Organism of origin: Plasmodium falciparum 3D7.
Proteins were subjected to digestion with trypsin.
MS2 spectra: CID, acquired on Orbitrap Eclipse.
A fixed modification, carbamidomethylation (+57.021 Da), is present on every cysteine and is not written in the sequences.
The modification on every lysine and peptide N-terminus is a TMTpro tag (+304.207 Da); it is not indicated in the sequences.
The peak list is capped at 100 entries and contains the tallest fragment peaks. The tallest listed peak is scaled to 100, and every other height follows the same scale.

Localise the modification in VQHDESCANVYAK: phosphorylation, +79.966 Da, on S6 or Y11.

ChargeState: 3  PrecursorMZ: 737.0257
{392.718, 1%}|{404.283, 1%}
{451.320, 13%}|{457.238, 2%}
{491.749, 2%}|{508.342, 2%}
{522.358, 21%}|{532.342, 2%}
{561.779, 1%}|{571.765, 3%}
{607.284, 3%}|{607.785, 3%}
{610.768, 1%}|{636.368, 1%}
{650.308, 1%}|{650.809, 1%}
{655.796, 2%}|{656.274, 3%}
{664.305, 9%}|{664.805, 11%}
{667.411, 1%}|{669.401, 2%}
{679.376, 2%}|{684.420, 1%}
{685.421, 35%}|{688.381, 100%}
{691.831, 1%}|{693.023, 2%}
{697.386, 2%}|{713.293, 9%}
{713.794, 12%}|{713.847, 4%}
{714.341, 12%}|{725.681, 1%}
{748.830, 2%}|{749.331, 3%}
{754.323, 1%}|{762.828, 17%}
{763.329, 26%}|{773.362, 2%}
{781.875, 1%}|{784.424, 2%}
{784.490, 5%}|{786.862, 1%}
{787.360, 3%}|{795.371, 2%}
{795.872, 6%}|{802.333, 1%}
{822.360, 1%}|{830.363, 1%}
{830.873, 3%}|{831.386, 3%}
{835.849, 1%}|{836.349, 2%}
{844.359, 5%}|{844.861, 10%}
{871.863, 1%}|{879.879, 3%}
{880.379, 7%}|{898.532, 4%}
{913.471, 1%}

Localized to S6: VQHDES(+79.97)CANVYAK. y3 at 685.421, b9^2 at 713.293 and b10^2 at 762.828 will fit S6 but will not fit Y11.

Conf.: very strong, 99%
Ions assigned: 685.421 is y3, 763.329 is b10^2+i, 522.358 is y2, 762.828 is b10^2, 451.320 is y1, 713.794 is b9^2+i, 664.805 is b9-98^2+i, 713.293 is b9^2, 664.305 is b9-98^2, 784.490 is y4, 844.359 is b11^2, 898.532 is y5, 656.274 is b8^2, 879.879 is b12^2, 571.765 is b7-98^2, 607.785 is b8-98^2+i, 607.284 is b8-98^2, 784.424 is b4, 532.342 is b2, 669.401 is b3, 795.371 is b11-98^2, 457.238 is b5^2, 836.349 is b11-17^2+i, 491.749 is b6-98^2, 913.471 is b5, 404.283 is b1, 830.363 is y11-18^2, 392.718 is b4^2, 835.849 is b11-17^2, 667.411 is y3-18